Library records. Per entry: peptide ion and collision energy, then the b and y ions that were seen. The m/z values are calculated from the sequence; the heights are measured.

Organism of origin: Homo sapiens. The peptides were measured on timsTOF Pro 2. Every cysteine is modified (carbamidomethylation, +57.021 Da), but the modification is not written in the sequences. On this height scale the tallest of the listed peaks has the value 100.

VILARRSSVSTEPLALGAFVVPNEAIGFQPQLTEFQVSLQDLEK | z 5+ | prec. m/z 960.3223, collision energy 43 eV
504.266  44.7 <y4>
632.325  87.9 <y5>
745.409  48.5 <y6>
755.441  59.1 <b14(2+)>
775.409  75.8 <y13(2+)>
790.960  69.7 <b15(2+)>
832.441  63.6 <y7>
876.012  61.4 <b17(2+)>
911.531  76.5 <b18(2+)>
931.509  55.3 <y8>
985.065  100.0 <b19(2+)>
1025.528  6.8 <y17(2+)>
1034.599  72.7 <b20(2+)>
1059.568  17.4 <y9>
1084.134  66.7 <b21(2+)>
1206.636  43.2 <y10>
1316.169  68.2 <y23(2+)>
1335.679  55.3 <y11>
1346.263  64.4 <b26(2+)>
1436.727  27.3 <y12>
1512.338  81.1 <b29(2+)>

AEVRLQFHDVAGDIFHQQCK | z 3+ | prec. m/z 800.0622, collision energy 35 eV
285.174  64.6 <b5(2+)>
307.143  55.9 <y2>
435.202  64.0 <y3>
491.267  72.1 <b8(2+)>
548.780  88.2 <b9(2+)>
563.261  18.6 <y4>
598.315  85.7 <b10(2+)>
633.833  73.3 <b11(2+)>
697.399  47.2 <b6>
700.320  49.7 <y5>
719.857  62.1 <b13(2+)>
776.399  67.1 <b14(2+)>
844.468  42.8 <b7>
847.388  34.8 <y6>
849.934  70.2 <b15(2+)>
915.423  48.4 <y15(2+)>
960.472  33.5 <y7>
981.526  36.0 <b8>
982.492  13.0 <b17(2+)>
1046.522  72.1 <b18(2+)>
1096.553  51.6 <b9>
1126.537  100.0 <b19(2+)>
1132.520  62.1 <y9>
1203.557  37.9 <y10>

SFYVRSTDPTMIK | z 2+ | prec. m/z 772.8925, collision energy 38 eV
260.197  54.8 <y2>
497.239  100.0 <b4>
589.338  81.9 <y5>
740.373  56.0 <b6>
956.447  39.2 <b8>
1154.548  56.6 <b10>
1285.588  63.2 <b11>
1398.672  30.1 <b12>

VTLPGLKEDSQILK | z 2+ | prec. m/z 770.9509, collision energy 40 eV
411.260  51.4 <b4>
468.282  48.6 <b5>
581.366  100.0 <b6>
588.372  17.1 <y5>
832.441  62.3 <y7>
953.530  53.4 <b9>
960.536  84.9 <y8>
1130.642  21.2 <y10>
1168.621  59.6 <b11>
1227.694  57.5 <y11>
1281.705  34.3 <b12>

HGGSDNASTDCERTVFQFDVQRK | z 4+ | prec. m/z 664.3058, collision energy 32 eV
284.609  81.0 <b6(2+)>
396.722  91.6 <y6(2+)>
414.168  100.0 <b9(2+)>
431.272  86.8 <y3>
454.168  64.0 <b5>
460.751  79.9 <y7(2+)>
471.681  49.7 <b10(2+)>
530.341  55.6 <y4>
568.211  88.4 <b6>
639.248  25.4 <b7>
645.368  54.5 <y5>
712.394  13.8 <y11(2+)>
726.280  50.2 <b8>
744.792  52.4 <b14(2+)>
776.915  57.1 <y12(2+)>
792.436  51.3 <y6>
794.326  51.3 <b15(2+)>
827.328  51.3 <b9>
856.930  61.4 <y13(2+)>
867.860  81.5 <b16(2+)>
914.444  52.9 <y14(2+)>
920.495  48.1 <y7>
931.890  62.9 <b17(2+)>
942.355  53.4 <b10>
964.968  75.1 <y15(2+)>
1008.484  67.7 <y16(2+)>
1062.937  45.0 <b19(2+)>
1067.563  37.0 <y8>
1112.472  39.2 <b20(2+)>
1267.679  13.2 <y10>

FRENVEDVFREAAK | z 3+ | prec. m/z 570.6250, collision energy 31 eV
410.737  100.0 <y7(2+)>
418.230  43.1 <y4>
468.251  45.3 <y8(2+)>
532.772  4.4 <y9(2+)>
547.262  20.0 <b4>
646.331  41.3 <b5>
703.849  35.5 <y12(2+)>
711.344  37.3 <b11(2+)>
721.399  34.2 <y6>
746.863  40.5 <b12(2+)>
782.381  32.4 <b13(2+)>
820.468  37.8 <y7>
935.495  41.8 <y8>
1064.537  24.9 <y9>
1136.537  21.3 <b9>

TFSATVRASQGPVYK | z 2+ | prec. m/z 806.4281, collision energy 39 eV
249.123  100.0 <b2>
310.176  68.0 <y2>
508.240  10.3 <b5>
563.319  94.8 <y5>
607.309  91.7 <b6>
763.410  23.7 <b7>
778.409  88.7 <y7>
1049.537  54.6 <b10>
1104.616  53.6 <y10>
1106.559  63.9 <b11>
1205.664  24.7 <y11>
1276.701  86.6 <y12>
1302.680  86.6 <b13>
1363.733  46.4 <y13>
1465.743  55.7 <b14>

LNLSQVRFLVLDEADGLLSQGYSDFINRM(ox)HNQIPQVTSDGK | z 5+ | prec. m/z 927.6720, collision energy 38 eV
228.134  53.3 <b2>
341.218  43.6 <b3>
406.193  74.9 <y4>
406.243  57.4 <b7(2+)>
416.214  16.9 <y8(2+)>
428.250  34.4 <b4>
479.777  57.4 <b8(2+)>
507.241  51.8 <y5>
536.319  53.9 <b9(2+)>
556.309  34.9 <b5>
585.853  81.5 <b10(2+)>
642.395  7.2 <b11(2+)>
655.377  31.3 <b6>
699.909  52.3 <b12(2+)>
735.854  73.8 <y13(2+)>
764.430  66.7 <b13(2+)>
799.949  51.8 <b14(2+)>
811.478  31.8 <b7>
831.421  28.7 <y8>
857.462  60.5 <b15(2+)>
885.973  54.3 <b16(2+)>
927.468  66.2 <y16(2+)>
942.515  48.7 <b17(2+)>
944.505  100.0 <y9>
958.547  18.5 <b8>
999.057  72.3 <b18(2+)>
1058.516  34.4 <y18(2+)>
1071.631  36.9 <b9>
1072.563  48.2 <y10>
1102.032  39.0 <y19(2+)>
1170.699  30.8 <b10>
1212.074  34.4 <y21(2+)>
1216.645  63.1 <b22(2+)>
1283.783  34.9 <b11>
1319.619  48.7 <y23(2+)>
1398.810  6.2 <b12>

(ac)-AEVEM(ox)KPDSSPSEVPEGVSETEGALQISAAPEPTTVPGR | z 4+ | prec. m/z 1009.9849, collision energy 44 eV
428.262  86.1 <y4>
529.309  19.7 <y5>
856.452  84.7 <y8>
897.473  49.6 <y18(2+)>
953.505  64.9 <y9>
1012.518  83.9 <y20(2+)>
1056.034  100.0 <y21(2+)>
1105.569  80.3 <y22(2+)>
1428.161  51.1 <b27(2+)>
1542.714  90.5 <b30(2+)>